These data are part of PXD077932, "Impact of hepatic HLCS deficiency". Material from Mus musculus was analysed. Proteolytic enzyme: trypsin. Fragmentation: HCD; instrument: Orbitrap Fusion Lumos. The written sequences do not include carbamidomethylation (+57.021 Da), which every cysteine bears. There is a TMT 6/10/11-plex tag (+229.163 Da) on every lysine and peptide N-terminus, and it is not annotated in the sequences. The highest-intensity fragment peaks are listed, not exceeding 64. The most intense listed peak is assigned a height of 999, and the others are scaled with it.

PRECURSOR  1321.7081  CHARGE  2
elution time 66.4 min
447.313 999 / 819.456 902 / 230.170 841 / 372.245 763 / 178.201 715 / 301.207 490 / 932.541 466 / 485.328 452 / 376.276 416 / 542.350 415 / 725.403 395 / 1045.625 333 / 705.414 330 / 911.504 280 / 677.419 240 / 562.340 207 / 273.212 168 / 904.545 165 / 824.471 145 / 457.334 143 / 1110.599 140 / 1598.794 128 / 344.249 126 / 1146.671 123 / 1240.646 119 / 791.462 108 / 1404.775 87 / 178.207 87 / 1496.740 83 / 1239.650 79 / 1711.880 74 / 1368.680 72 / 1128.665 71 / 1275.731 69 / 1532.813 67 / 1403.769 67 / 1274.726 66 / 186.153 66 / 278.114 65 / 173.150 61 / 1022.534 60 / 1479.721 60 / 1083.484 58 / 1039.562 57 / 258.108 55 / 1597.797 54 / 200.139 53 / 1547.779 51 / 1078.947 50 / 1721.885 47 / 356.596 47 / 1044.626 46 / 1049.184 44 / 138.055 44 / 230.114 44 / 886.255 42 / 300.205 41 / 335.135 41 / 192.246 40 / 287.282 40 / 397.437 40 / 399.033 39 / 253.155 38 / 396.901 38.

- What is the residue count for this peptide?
  It has 20 residues.

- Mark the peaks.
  [(376.276, "y1 +K"), (447.313, "y2 +A"), (562.340, "y3 +D"), (725.403, "y4 +Y"), (824.471, "y5 +V"), (911.504, "y6 +S"), (1039.562, "y7 +Q"), (1110.599, "y8 +A"), (1239.650, "y9 +E"), (1368.680, "y10 +E"), (1496.740, "y11 +Q"), (1597.797, "y12 +T"), (301.207, "b1 +A"), (372.245, "b2 +A"), (485.328, "b3 +L"), (542.350, "b4 +G"), (705.414, "b5 +Y"), (819.456, "b6 +N"), (932.541, "b7 +I"), (1045.625, "b8 +L"), (1146.671, "b9 +T"), (1274.726, "b10 +Q"), (1403.769, "b11 +E"), (1532.813, "b12 +E"), (1022.534, "y7-NH3"), (1479.721, "y11-NH3"), (1128.665, "b9-H2O"), (273.212, "a1"), (344.249, "a2"), (457.334, "a3"), (677.419, "a5"), (791.462, "a6"), (904.545, "a7"), (230.114, "TQ internal"), (258.108, "QE internal"), (278.114, "YN internal"), (335.135, "GYN internal"), (230.170, "intact tag"), (1240.646, "y9+i"), (1275.731, "b10+i"), (1404.775, "b11+i")]

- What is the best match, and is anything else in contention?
    AALGYNILTQEEAQSVYDAK (confidence 99%)

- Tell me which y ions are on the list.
  y1, y2, y3, y4, y5, y6, y7, y8, y9, y10, y11 and y12.

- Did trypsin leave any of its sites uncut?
  No site was missed.